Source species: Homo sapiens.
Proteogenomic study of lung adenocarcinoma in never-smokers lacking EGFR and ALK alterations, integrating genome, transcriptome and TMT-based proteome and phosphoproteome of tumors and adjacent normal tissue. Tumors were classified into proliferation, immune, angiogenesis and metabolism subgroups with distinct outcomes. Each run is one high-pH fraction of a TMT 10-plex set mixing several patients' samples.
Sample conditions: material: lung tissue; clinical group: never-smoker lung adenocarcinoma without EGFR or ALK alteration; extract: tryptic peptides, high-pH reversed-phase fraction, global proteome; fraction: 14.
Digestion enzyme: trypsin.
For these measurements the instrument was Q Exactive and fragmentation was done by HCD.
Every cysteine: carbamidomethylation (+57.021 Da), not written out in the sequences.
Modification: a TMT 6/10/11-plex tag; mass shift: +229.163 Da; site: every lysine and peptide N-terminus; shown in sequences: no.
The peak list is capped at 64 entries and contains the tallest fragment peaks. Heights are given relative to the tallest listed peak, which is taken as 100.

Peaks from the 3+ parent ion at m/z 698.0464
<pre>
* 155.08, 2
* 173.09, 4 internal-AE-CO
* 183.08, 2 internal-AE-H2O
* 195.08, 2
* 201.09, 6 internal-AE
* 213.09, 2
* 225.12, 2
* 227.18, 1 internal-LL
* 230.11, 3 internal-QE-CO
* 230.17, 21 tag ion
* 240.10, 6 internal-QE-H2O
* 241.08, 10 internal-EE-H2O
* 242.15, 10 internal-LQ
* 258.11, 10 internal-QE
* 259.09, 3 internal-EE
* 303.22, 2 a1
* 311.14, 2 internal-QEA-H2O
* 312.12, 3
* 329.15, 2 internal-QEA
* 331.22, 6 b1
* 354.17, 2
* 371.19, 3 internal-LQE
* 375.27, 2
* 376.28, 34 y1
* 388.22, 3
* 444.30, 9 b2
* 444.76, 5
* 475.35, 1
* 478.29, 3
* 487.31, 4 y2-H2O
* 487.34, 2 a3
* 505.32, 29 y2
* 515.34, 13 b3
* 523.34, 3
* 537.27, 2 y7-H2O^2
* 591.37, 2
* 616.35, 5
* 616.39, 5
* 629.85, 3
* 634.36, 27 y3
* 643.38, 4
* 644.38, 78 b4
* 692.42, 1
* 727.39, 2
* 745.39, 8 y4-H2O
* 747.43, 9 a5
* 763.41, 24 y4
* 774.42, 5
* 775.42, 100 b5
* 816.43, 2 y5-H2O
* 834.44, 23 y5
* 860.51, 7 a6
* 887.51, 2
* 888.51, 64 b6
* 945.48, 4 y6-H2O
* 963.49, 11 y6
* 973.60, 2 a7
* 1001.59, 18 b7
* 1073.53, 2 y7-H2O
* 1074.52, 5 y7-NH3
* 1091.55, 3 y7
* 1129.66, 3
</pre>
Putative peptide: TLAEMLLQEAEEEK (almost certain)
Modifications: only the fixed ones
Formula: C85[13C]8H156N18[15N]2O31S
Monoisotopic mass: 2091.1175 Da
Error: -0.1 ppm
Cleavages seen: 13 of 13
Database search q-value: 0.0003
Protein: Olfactomedin-like protein 1 (OLFML1, Q6UWY5)
Species: Homo sapiens
Residues whose order the peaks leave open: none